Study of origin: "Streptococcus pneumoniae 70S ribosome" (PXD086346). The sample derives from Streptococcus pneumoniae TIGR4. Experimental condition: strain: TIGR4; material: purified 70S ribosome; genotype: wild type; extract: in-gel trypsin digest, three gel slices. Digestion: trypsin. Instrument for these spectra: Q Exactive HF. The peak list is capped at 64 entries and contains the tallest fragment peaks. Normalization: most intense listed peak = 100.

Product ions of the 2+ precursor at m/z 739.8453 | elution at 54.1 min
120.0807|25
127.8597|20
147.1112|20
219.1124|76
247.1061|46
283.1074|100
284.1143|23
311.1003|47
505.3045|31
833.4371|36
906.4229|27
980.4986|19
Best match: M(+15.99)YSTFEQASSLAK
Probability: 0.90
PTMs: oxidation on M1 | Elemental formula: C64H99N15O23S | Precursor mass error: +0.1 ppm | Backbone bonds with an ion: 5 of 12 | From protein: UDP-N-acetylglucosamine--N-acetylmuramyl-(pentapeptide) pyrophosphoryl-undecaprenol N-acetylglucosamine transferase (murG, P0CB60) | Protein positions: 142-154 | Taxon: Streptococcus pneumoniae | Neutral mass: 1477.676 Da
Ions assigned:
| m/z | ion |
|---|---|
| 120.0807 | immonium F |
| 147.1112 | y1+ |
| 247.1061 | b2-CH4SO+ |
| 283.1074 | a2+ |
| 311.1003 | b2+ |
| 505.3045 | y5+ |
| 833.4371 | y8+ |
| 980.4986 | y9+ |